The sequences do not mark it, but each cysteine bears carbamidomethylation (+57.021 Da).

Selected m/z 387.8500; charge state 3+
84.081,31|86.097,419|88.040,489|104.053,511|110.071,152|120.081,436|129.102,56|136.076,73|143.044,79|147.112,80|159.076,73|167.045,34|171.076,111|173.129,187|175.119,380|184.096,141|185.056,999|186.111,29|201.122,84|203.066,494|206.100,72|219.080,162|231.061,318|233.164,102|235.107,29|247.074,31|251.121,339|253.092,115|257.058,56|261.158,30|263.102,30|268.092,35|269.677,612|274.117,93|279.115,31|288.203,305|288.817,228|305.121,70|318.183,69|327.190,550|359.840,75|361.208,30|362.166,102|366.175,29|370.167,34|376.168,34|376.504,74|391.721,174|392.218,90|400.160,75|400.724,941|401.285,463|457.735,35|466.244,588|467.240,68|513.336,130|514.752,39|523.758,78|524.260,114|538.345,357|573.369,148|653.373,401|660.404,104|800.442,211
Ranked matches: {"DDMFDHLIR": "very strong"}
Modified residues: none
Formula: C50H76N14O16S
Precursor mass error: -0.2 ppm
Explained intensity: 71%
Cleavages seen: 8 of 8
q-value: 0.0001
Annotated peaks: y1 at 175.119 | y2 at 288.203 | y3 at 401.285 | y4 at 538.345 | y4++ at 269.677 | y5 at 653.373 | y5++ at 327.190 | y6 at 800.442 | y6++ at 400.724 | y7++ at 466.244 | y8++ at 523.758 | b2 at 231.061 | y5-H2O++ at 318.183 | y6-H2O++ at 391.721 | y7-NH3++ at 457.735 | y8-H2O++ at 514.752 | a1 at 88.040 | a2 at 203.066 | internal-DM-CO at 219.080 | internal-FD-CO at 235.107 | internal-DM at 247.074 | internal-MF-CO at 251.121 | internal-DH at 253.092 | internal-FD at 263.102 | internal-MF at 279.115 | internal-DHL at 366.175 | internal-FDH at 400.160 | L/I immonium at 86.097 | M immonium at 104.053 | H immonium at 110.071 | F immonium at 120.081

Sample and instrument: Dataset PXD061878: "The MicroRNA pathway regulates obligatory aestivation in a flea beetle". Sample: Psylliodes chrysocephalus. Sample details: material: whole body, adult females (pool of 4). Digestion enzyme: trypsin. Acquired on Q Exactive with HCD.